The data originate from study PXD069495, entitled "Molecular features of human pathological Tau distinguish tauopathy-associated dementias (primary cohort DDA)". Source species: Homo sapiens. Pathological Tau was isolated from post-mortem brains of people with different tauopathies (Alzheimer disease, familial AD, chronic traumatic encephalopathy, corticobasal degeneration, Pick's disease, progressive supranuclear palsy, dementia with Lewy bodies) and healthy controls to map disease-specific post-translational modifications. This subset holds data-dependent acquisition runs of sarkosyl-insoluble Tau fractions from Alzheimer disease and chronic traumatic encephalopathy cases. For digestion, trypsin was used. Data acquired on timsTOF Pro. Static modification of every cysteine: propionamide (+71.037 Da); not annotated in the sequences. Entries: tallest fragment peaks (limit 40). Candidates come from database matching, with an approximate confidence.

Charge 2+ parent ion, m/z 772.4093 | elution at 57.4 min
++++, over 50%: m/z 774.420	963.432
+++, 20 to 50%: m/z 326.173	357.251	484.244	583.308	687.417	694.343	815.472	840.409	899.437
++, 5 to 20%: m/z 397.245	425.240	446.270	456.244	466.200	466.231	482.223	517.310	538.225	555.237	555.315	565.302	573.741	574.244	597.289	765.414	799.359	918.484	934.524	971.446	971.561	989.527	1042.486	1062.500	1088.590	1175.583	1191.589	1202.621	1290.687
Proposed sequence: GVGGAGCGVQGLASLAR, good
Calculated monoisotopic mass: 1542.7937 Da | Mass error: +6.7 ppm | Intensity explained: 14% | Backbone bonds with an ion: 6 of 16 | From protein: F-box only protein 41 (FBXO41, Q8TF61) | Organism: Homo sapiens | Observed mass: 1542.804 Da | Peptide ends: one end was not made by the enzyme | Residues the ladder does not order: G1-A5, G6-C7, G8-V9, G11-L12, S14-R17
Peaks accounted for: 446.270 is y4; 517.310 is y5; 555.237 is b7-H2O; 687.417 is y7; 815.472 is y8; 971.561 is y10; 1202.621 is y12